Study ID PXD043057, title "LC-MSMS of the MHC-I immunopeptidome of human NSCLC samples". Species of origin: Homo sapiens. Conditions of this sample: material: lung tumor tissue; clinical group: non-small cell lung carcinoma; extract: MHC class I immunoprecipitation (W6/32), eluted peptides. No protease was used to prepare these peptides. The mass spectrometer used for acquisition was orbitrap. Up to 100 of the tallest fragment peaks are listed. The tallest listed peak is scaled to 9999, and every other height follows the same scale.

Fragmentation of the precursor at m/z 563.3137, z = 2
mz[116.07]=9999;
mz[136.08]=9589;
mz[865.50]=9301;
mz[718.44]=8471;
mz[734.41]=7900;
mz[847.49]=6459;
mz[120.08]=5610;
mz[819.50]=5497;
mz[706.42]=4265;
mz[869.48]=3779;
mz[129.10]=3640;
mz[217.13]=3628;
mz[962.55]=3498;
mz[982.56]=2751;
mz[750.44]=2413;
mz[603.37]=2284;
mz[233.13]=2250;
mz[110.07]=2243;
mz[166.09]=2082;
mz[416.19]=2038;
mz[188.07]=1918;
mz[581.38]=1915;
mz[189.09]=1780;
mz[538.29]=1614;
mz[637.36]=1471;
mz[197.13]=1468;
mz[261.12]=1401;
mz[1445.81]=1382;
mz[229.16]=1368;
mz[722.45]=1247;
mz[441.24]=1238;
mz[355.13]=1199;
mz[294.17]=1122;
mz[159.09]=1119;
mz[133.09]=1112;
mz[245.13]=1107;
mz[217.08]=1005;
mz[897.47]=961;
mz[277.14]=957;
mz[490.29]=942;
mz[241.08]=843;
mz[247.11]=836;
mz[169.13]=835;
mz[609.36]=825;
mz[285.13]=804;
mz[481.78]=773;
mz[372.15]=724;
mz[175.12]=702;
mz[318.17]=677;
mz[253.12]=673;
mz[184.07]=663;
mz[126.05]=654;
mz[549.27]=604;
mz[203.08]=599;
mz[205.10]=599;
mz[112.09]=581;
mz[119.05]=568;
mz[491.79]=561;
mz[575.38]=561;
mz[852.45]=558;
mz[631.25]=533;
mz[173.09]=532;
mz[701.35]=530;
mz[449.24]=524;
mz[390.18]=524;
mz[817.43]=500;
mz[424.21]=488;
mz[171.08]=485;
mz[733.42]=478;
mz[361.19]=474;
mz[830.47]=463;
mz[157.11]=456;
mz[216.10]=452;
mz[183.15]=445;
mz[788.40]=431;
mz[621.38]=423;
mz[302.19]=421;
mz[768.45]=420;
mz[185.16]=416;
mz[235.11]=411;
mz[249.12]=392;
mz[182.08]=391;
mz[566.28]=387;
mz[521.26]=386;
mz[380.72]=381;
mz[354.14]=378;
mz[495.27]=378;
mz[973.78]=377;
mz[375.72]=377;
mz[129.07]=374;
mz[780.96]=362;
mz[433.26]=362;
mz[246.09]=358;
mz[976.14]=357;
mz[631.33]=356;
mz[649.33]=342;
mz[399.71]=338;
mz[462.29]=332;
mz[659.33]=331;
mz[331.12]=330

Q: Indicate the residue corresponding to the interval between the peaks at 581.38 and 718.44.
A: The residue mass of histidine (H) is 137.06, which matches the gap of 137.06.

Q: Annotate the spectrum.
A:
116.07 y1
229.16 y2
581.38 y5
718.44 y6
865.50 y7
433.26 y7 2+
962.55 y8
481.78 y8 2+
261.12 b2
701.35 b5
399.71 b6 2+
897.47 b7
449.24 b7 2+
390.18 b3-H2O
233.13 a2
869.48 a7
441.24 internal-FHR
490.29 internal-HRPV
538.29 internal-PFHR
734.41 internal-PFHRPV
110.07 H immonium
112.09 R-NH3 immonium
120.08 F immonium
136.08 Y immonium

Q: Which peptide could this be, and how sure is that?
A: YPFHRPVLP
Est. probability: 99%

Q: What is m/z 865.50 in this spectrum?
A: m/z 865.50, ion y7, the last 7 residues (FHRPVLP), charge 1+.